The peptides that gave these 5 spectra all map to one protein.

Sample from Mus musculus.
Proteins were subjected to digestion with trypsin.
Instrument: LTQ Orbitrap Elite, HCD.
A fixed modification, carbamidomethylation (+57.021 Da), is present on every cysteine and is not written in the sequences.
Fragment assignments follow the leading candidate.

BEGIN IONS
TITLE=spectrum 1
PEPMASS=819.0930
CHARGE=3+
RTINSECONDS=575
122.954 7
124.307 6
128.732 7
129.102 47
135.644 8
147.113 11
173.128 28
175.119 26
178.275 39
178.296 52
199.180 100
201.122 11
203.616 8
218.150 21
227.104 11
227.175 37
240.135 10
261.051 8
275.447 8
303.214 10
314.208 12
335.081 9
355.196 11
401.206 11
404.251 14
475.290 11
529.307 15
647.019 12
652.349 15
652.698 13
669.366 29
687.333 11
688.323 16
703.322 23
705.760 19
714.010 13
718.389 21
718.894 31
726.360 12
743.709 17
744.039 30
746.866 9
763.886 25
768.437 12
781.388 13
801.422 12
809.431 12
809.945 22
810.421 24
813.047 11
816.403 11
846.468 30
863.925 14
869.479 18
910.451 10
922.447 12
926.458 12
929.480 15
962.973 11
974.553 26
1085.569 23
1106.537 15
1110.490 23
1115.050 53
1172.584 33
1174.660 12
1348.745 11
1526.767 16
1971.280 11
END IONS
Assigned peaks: {"147.113": "y1", "218.150": "y2", "404.251": "y4", "475.290": "y5", "669.366": "y7", "768.437": "y8", "869.479": "y9", "1085.569": "y11", "1172.584": "y12", "1526.767": "y15", "763.886": "y15 2+", "863.925": "y17 2+", "1115.050": "y22 2+", "227.175": "b2", "314.208": "b3", "929.480": "b9", "129.102": "y1-H2O", "201.122": "y2-NH3", "652.349": "y7-NH3", "962.973": "y19-NH3 2+", "1106.537": "y22-NH3 2+", "199.180": "a2", "355.196": "int. PEK", "401.206": "int. LSAE"}
Proposed peptide: LLSAESKAEPEKSSETVGHASVAK 99%

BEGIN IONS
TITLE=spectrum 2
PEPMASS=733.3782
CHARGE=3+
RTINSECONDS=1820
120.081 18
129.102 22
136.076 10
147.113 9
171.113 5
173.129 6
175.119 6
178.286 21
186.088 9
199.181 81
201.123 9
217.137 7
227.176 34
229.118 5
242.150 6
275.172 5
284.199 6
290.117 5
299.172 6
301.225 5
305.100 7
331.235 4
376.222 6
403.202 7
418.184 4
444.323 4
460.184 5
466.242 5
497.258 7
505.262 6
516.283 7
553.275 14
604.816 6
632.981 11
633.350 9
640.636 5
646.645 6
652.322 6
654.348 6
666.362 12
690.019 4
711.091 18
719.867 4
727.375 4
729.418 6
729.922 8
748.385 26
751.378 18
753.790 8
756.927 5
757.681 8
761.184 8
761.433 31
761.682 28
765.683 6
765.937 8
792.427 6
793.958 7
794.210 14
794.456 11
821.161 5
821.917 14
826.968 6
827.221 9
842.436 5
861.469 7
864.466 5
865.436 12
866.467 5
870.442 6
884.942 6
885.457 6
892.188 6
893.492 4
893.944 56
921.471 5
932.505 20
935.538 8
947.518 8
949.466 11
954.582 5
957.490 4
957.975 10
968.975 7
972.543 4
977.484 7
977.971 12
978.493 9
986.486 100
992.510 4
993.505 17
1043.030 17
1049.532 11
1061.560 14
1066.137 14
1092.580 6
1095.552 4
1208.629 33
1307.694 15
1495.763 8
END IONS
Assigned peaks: {"147.113": "y1", "275.172": "y3", "376.222": "y4", "505.262": "y5", "633.350": "y6", "748.385": "y7", "861.469": "y8", "932.505": "y9", "1061.560": "y10", "1208.629": "y11", "604.816": "y11 2+", "1307.694": "y12", "654.348": "y12 2+", "719.867": "y13 2+", "1495.763": "y14", "821.917": "y15 2+", "865.436": "y16 2+", "893.944": "y17 2+", "957.975": "y18 2+", "986.486": "y19 2+", "1043.030": "y20 2+", "227.176": "b2", "284.199": "b3", "129.102": "y1-H2O", "201.123": "y2-NH3", "884.942": "y17-H2O 2+", "949.466": "y18-NH3 2+", "977.484": "y19-H2O 2+", "977.971": "y19-NH3 2+", "199.181": "a2", "727.375": "p-H2O 3+", "171.113": "int. LG", "186.088": "int. GQ", "229.118": "int. ID", "299.172": "int. LGQ", "120.081": "immonium F"}
Proposed peptide: ILGQGSFGMVFEAIDKETGAK 99%
Likely co-fragmented peptide: ELRDWGLSFDSNLLSFSGR (3+), giving y1 175.119, y4 466.242, y5 553.275, y6 666.362, y8 893.492, b8 957.490, y10 1095.552

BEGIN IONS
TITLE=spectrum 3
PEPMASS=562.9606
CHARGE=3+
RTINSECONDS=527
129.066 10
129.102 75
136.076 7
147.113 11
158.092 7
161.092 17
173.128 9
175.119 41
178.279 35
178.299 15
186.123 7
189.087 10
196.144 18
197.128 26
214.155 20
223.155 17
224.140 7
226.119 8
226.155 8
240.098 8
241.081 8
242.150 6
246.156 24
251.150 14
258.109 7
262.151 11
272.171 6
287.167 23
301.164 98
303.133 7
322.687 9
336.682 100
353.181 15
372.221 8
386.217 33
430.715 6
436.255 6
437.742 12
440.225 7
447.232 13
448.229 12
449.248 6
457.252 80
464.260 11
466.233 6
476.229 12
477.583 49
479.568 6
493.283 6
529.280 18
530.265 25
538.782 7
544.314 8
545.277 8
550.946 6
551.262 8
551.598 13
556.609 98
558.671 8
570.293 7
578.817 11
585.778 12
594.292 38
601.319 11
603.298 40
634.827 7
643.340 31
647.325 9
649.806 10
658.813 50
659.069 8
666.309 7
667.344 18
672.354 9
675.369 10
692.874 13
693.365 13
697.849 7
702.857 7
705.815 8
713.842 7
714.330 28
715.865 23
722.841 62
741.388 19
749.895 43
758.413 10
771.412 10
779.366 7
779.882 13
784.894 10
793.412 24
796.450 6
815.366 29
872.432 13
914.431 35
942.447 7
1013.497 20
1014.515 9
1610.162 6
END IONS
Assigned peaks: {"175.119": "y1", "262.151": "y2", "448.229": "y3", "647.325": "y5", "872.432": "y7", "578.817": "y9 2+", "643.340": "y10 2+", "692.874": "y11 2+", "749.895": "y12 2+", "793.412": "y13 2+", "529.280": "y13 3+", "189.087": "b2", "303.133": "b3", "158.092": "y1-NH3", "634.827": "y10-NH3 2+", "741.388": "y12-NH3 2+", "784.894": "y13-NH3 2+", "161.092": "a2"}
Proposed peptide: TSNVERKPQAQWSR 99%

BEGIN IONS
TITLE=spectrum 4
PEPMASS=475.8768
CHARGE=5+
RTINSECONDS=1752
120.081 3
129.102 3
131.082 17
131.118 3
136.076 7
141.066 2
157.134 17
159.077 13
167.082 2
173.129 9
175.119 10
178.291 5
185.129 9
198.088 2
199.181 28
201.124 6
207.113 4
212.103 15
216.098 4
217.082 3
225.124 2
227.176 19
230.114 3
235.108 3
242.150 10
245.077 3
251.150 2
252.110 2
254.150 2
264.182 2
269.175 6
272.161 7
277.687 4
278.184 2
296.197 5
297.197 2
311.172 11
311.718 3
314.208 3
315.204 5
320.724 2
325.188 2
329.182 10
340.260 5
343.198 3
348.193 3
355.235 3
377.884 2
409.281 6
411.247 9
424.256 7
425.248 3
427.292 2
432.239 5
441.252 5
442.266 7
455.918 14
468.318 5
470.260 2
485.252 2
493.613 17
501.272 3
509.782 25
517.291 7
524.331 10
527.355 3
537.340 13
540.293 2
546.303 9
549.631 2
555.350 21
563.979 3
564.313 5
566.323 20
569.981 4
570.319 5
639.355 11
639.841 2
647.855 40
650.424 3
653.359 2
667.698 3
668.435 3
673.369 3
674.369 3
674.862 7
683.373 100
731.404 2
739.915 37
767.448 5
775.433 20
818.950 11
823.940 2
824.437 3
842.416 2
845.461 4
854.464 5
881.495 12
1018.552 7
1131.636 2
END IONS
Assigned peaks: {"175.119": "y1", "411.247": "y3", "524.331": "y4", "639.355": "y5", "767.448": "y6", "881.495": "y7", "441.252": "y7 2+", "1018.552": "y8", "509.782": "y8 2+", "1131.636": "y9", "566.323": "y9 2+", "377.884": "y9 3+", "647.855": "y10 2+", "432.239": "y10 3+", "683.373": "y11 2+", "455.918": "y11 3+", "739.915": "y12 2+", "493.613": "y12 3+", "775.433": "y13 2+", "517.291": "y13 3+", "818.950": "y14 2+", "546.303": "y14 3+", "854.464": "y15 2+", "569.981": "y15 3+", "227.176": "b2", "340.260": "b3", "468.318": "b4", "555.350": "b5", "668.435": "b6", "501.272": "y8-NH3 2+", "674.369": "y11-H2O 2+", "674.862": "y11-NH3 2+", "731.404": "y12-NH3 2+", "845.461": "y15-H2O 2+", "537.340": "b5-H2O", "650.424": "b6-H2O", "199.181": "a2", "527.355": "a5", "131.082": "int. AS-CO", "141.066": "int. AS-H2O", "157.134": "int. LA-CO", "159.077": "int. AS", "173.129": "int. SL-CO", "185.129": "int. LA", "198.088": "int. QS-H2O", "201.124": "int. SL", "207.113": "int. AY-CO", "212.103": "int. ASA-H2O", "216.098": "int. QS", "230.114": "int. ASA", "235.108": "int. AY", "242.150": "int. IQ", "251.150": "int. LH", "252.110": "int. HN", "254.150": "int. SLA-H2O", "272.161": "int. SLA", "311.172": "int. IQS-H2O", "329.182": "int. IQS", "343.198": "int. LASA", "348.193": "int. IAY", "355.235": "int. IIQ", "442.266": "int. IIQS", "485.252": "int. AYLH", "136.076": "immonium Y", "570.319": "y15 3+ M+1"}
Proposed peptide: LIIQSLASAIAYLHNKDIVHR 99%

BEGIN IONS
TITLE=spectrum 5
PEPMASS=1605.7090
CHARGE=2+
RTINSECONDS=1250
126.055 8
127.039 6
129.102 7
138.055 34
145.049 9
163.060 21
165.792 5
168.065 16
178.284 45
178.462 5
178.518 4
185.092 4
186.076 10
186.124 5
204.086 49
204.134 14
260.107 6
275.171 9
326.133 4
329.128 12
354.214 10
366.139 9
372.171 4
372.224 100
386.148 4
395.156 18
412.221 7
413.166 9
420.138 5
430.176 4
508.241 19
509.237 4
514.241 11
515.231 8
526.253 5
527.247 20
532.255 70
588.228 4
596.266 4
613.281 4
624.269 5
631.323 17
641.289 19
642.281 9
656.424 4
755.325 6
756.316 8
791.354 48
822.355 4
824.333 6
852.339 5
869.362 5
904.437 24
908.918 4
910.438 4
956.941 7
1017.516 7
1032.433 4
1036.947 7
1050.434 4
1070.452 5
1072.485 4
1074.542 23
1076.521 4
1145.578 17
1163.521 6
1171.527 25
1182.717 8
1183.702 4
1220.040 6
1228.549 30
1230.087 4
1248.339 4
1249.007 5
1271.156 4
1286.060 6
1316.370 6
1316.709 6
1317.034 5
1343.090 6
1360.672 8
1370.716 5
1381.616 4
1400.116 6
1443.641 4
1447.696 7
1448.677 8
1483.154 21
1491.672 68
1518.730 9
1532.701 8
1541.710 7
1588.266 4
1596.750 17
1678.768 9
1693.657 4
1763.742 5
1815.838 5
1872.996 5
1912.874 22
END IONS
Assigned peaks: {"204.134": "y2", "275.171": "y3", "372.224": "y4", "532.255": "y5", "631.323": "y6", "791.354": "y7", "904.437": "y8", "1017.516": "y9", "1074.542": "y10", "1145.578": "y11", "1360.672": "y13", "1447.696": "y14", "1518.730": "y15", "1678.768": "y16", "1815.838": "y17", "1912.874": "y18", "956.941": "y18 2+", "1072.485": "y20 2+", "1171.527": "y22 2+", "1228.549": "y23 2+", "1286.060": "y24 2+", "1343.090": "y25 2+", "1491.672": "y28 2+", "326.133": "b3", "413.166": "b4", "526.253": "b5", "755.325": "b7", "869.362": "b8", "129.102": "y1-H2O", "186.124": "y2-H2O", "354.214": "y4-H2O", "515.231": "y5-NH3", "1220.040": "y23-NH3 2+", "1483.154": "y28-NH3 2+", "395.156": "b4-H2O", "508.241": "b5-H2O", "852.339": "b8-NH3", "1050.434": "b10-NH3", "185.092": "int. PS", "260.107": "int. CV", "329.128": "int. ACP", "386.148": "int. CPAG", "412.221": "int. PSLN", "420.138": "int. CVC", "430.176": "int. PTAC", "527.247": "int. PSLND", "641.289": "int. PSLNDN"}
Proposed peptide: [+42.0106]-ADPSLNDNPTACPHCASSQAGLLCVCPAGK 99%

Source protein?
Serine/threonine-protein kinase 33 (Stk33, Q924X7).

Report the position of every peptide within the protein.
ADPSLNDNPTACPHCASSQAGLLCVCPAGK (2-31), TSNVERKPQAQWSR (75-88), ILGQGSFGMVFEAIDKETGAK (116-136), LIIQSLASAIAYLHNKDIVHR (212-232), LLSAESKAEPEKSSETVGHASVAK (453-476).

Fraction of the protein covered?
The covered part amounts to 110 of 491 residues (22%).